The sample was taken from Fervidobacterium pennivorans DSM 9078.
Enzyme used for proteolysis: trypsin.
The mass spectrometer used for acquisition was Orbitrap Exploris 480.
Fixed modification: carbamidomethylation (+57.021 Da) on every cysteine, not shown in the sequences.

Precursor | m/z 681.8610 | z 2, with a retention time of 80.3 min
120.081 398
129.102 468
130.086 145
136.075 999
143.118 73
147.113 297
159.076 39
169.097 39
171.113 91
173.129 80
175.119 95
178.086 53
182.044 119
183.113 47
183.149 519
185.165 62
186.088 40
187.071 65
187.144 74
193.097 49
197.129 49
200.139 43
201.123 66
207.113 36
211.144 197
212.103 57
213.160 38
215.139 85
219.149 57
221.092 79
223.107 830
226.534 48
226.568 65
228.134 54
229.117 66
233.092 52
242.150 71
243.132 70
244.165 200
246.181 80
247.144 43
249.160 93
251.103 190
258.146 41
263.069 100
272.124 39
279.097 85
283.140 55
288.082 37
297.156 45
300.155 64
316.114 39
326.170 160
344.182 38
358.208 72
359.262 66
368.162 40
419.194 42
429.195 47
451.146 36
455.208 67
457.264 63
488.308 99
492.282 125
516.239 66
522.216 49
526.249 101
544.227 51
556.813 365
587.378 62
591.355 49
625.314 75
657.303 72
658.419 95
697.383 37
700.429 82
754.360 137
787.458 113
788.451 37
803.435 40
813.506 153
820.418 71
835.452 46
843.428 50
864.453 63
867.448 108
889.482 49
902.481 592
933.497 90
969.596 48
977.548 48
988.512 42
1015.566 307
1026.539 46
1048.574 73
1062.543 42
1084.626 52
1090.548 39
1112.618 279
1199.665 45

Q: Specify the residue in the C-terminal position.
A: Lysine (K)

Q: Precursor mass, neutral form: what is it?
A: Subtract 1.00728 from the m/z and multiply the result by 2: 1361.707 Da.

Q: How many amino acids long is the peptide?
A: Peptide length = 12 residues.

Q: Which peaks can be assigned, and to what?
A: [(129.102, "y1-H2O"), (130.086, "y1-NH3"), (136.075, "imm Y"), (143.118, "internal AV-CO"), (147.113, "y1"), (171.113, "internal AV"), (183.149, "internal PL-CO"), (185.165, "internal LV-CO"), (201.123, "internal LD-CO"), (211.144, "internal PL"), (213.160, "internal LV"), (215.139, "internal EL-CO"), (223.107, "a2"), (229.117, "internal LD"), (233.092, "b2-H2O"), (243.132, "internal EL"), (246.181, "y2"), (251.103, "b2"), (300.155, "internal EAV"), (316.114, "internal DEA"), (326.170, "internal PLD"), (359.262, "y3"), (429.195, "internal LDEA"), (488.308, "y4"), (526.249, "internal PLDEA"), (556.813, "y10++"), (587.378, "y5"), (625.314, "internal PLDEAV"), (658.419, "y6"), (787.458, "y7"), (902.481, "y8"), (1015.566, "y9"), (1112.618, "y10")]

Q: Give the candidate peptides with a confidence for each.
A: SYPLDEAVELVK (near certain)

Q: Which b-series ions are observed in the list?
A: b2.